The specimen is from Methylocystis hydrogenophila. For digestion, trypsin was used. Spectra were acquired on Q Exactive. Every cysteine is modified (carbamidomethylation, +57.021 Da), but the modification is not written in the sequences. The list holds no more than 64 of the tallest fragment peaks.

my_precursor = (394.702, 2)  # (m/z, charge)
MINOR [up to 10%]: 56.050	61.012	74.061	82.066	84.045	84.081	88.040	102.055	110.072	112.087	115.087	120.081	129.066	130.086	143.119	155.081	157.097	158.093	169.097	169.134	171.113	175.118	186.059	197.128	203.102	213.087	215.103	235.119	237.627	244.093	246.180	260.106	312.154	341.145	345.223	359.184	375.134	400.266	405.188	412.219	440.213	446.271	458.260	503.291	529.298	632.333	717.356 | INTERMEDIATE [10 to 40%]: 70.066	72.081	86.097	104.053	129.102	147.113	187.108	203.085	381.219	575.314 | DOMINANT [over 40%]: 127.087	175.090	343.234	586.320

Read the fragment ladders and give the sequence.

The precursor is at m/z 394.702, its charge is 2+, and its neutral mass is 787.389 Da.

From a start of water plus a proton (19.018), the y ions read from the C-terminal end:
y1 147.113: +128.095 = K
y2 246.180: +99.067 = V
y3 343.234: +97.054 = P
y4 458.260: +115.026 = D
y5 529.298: +71.038 = A
y6 586.320: +57.022 = G
y7 717.356: +131.036 = M
Whole peptide (MH+) minus the last y ion: 71.04 = A

b ladder, starting at 1.007 for a proton, read from the N-terminus:
b2 203.085: +202.078 = tentatively A + M, or D + S, or T + T, order unknown
b3 260.106: +57.021 = G

Peptide match AMGADPVK; calc. mass 787.390 Da.

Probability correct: 0.99
Peaks accounted for: 70.066 imm. P, 72.081 imm. V, 84.081 imm. K-NH3, 88.040 imm. D, 104.053 imm. M, 129.066 int GA, 129.102 y1-H2O, 130.086 y1-NH3, 147.113 y1, 169.134 int PV-CO, 175.090 a2, 197.128 int PV, 203.085 b2, 213.087 int DP, 244.093 int GAD, 246.180 y2, 260.106 b3, 312.154 int DPV, 341.145 int GADP, 343.234 y3, 359.184 y7^2, 375.134 int MGAD, 458.260 y4, 529.298 y5, 586.320 y6, 717.356 y7